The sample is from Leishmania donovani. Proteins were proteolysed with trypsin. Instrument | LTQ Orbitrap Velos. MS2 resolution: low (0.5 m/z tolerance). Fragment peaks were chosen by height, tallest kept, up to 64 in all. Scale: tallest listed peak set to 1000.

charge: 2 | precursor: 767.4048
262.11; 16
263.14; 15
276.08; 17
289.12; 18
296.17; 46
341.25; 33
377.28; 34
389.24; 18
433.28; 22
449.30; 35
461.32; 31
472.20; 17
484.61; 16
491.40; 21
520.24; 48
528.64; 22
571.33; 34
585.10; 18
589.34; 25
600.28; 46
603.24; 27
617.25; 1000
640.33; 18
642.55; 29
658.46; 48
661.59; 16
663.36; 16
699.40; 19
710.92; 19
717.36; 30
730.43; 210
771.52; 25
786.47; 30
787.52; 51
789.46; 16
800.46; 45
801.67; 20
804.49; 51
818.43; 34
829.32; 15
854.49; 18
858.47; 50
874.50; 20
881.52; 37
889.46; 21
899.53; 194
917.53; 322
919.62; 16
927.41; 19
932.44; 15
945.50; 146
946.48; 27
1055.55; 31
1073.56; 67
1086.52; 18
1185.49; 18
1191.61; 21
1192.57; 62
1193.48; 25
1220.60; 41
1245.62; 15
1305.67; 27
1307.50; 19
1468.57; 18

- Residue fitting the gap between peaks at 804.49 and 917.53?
  The distance between the peaks is 113.04, which fits the residue mass of leucine or isoleucine (L/I), 113.08.

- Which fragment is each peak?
  y(3) +C[Carbamidomethyl]NR (449.30), y(4) +A (520.24), y(5) +P (617.25), y(6) +L (730.43), y(7) +Q (858.47), y(8) +S (945.50), y(9) +Q (1073.56), y(10) +F (1220.60), b(4) (461.32), b(5) +Q (589.34), b(7) +SQ (804.49), b(8) +L (917.53), b(11) +PAC[Carbamidomethyl] (1245.62), y(5)-NH3 (600.28), y(9)-H2O (1055.55), b(3)-H2O (296.17), b(5)-H2O (571.33), b(7)-H2O (786.47), b(7)-NH3 (787.52), b(8)-H2O (899.53), a(4) (433.28), a(8) (889.46), y(8) M+1 (946.48)

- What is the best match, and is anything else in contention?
  VTIFQSQLPAC[Carbamidomethyl]NR
Assignment confidence: almost certain

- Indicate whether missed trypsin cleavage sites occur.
  No missed cleavages.

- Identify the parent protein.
  Fructose-bisphosphate aldolase (C7DTJ5), residues 4 to 16; the same sequence is also encoded elsewhere (other genes: 3).

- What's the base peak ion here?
  The peak at m/z 617.25 is y(5): the last 5 residues (PACNR), charge 1+.